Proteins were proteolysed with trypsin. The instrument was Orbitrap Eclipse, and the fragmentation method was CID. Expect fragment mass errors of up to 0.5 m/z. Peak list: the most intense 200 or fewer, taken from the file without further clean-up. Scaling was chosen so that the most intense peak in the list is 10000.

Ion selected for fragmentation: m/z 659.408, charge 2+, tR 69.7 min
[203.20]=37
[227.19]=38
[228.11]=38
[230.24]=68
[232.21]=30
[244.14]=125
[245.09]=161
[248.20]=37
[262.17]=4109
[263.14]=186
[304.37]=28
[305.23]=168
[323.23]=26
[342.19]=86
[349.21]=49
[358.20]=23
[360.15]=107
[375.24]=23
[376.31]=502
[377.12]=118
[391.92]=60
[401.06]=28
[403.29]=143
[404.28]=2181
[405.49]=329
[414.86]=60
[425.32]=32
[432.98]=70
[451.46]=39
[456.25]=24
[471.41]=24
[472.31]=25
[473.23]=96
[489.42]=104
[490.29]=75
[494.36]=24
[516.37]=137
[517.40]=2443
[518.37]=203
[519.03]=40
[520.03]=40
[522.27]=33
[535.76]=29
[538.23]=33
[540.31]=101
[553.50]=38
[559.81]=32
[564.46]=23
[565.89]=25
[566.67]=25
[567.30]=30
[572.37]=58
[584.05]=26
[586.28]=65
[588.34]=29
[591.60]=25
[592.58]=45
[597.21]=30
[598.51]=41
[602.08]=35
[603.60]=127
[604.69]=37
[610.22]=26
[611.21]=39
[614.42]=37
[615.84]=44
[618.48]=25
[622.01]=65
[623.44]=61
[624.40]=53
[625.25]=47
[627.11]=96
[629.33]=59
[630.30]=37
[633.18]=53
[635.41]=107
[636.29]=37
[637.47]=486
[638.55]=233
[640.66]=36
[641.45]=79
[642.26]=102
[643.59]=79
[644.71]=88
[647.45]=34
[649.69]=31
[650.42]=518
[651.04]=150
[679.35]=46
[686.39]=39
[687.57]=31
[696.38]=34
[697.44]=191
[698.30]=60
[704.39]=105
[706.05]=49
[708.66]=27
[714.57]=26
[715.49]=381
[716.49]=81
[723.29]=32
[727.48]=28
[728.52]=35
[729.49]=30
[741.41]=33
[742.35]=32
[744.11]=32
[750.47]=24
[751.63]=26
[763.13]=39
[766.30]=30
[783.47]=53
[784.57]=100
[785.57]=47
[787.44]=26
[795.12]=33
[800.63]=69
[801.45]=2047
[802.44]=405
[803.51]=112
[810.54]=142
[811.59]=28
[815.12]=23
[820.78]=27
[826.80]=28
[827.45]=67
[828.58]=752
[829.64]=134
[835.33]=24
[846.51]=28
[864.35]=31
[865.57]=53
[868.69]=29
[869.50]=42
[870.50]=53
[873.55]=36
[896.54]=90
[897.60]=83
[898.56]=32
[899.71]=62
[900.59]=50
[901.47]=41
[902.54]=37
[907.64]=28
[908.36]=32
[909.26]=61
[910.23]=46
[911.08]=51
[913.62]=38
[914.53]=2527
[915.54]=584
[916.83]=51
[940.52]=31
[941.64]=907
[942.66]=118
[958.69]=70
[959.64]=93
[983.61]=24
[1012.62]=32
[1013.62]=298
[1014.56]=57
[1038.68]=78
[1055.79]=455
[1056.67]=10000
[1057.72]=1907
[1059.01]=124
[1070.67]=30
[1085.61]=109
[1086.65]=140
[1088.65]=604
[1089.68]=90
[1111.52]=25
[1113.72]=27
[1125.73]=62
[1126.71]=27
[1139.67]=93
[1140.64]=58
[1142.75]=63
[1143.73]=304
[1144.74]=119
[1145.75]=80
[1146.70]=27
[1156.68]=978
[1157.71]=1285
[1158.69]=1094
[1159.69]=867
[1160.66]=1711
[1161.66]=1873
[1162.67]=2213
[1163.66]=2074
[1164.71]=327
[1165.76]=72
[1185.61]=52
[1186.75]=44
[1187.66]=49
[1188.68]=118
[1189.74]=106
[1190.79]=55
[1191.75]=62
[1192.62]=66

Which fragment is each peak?
262.17: y2; 376.31: a1; 404.28: b1; 517.40: b2; 518.37: b2 iso1; 650.42: parent-H2O^2; 715.49: b4; 716.49: b4 iso1; 801.45: y7; 802.44: y7 iso1; 828.58: b5; 829.64: b5 iso1; 914.53: y8; 915.54: y8 iso1; 941.64: b6; 942.66: b6 iso1; 1056.67: b7; 1057.72: b7 iso1; 1143.73: b8; 1144.74: b8 iso1

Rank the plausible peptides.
{"(+304.21)-VLPTLLDSR": "99%"}

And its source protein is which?
Retinal-specific phospholipid-transporting ATPase ABCA4 (ABCA4, P78363), residues 256 to 264.

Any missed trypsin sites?
Count: 0.

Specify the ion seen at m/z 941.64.
m/z 941.64 is assigned as b6, that is, the first 6 residues (VLPTLL), charge 1+.

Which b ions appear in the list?
b1, b2, b4, b5, b6, b7 and b8.